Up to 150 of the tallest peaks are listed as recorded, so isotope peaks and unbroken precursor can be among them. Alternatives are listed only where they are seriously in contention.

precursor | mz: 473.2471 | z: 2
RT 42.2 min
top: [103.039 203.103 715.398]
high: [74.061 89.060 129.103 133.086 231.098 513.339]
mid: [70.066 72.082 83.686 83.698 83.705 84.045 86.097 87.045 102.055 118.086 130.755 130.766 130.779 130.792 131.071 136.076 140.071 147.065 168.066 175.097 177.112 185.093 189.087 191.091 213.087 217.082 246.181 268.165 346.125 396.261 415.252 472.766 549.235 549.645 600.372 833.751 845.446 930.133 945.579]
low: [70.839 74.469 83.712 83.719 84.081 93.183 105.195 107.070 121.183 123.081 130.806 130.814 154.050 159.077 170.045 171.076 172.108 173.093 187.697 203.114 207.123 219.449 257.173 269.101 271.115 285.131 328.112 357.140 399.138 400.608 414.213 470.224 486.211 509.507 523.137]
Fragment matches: y1 +V at 118.086, y2 +K at 246.181, y5 +PGL at 513.339, y5 2+ at 257.173, y6 +S at 600.372, y7 +D at 715.398, b2 +TE at 231.098, b3 +D at 346.125, y8-NH3 2+ at 414.213, b2-H2O at 213.087, b3-H2O at 328.112, a1 at 74.061, a2 at 203.103, int(PGL) at 268.165, int(DSPG) at 357.140, int(PGLK) at 396.261, P immonium at 70.066, V immonium at 72.082, E-H2O immonium at 84.045, K-NH3 immonium at 84.081, L/I immonium at 86.097, E immonium at 102.055
Possible identities:
- TEDSPGLKV (confidence 99%)
Monoisotopic mass: 944.4815 Da
Share of listed intensity explained: 40%
Bonds covered: 5 of 8
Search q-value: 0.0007
Neutral mass: 944.480 Da
Order not shown by the fragments: T1-E2, P5-L7

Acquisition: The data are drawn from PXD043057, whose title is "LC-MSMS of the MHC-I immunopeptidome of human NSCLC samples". The biological material was derived from Homo sapiens. The sample: material: lung tumor tissue; clinical group: non-small cell lung carcinoma; extract: MHC class I immunoprecipitation (W6/32), eluted peptides. The spectra come from peptides that were not subjected to protease digestion. The instrument used was orbitrap.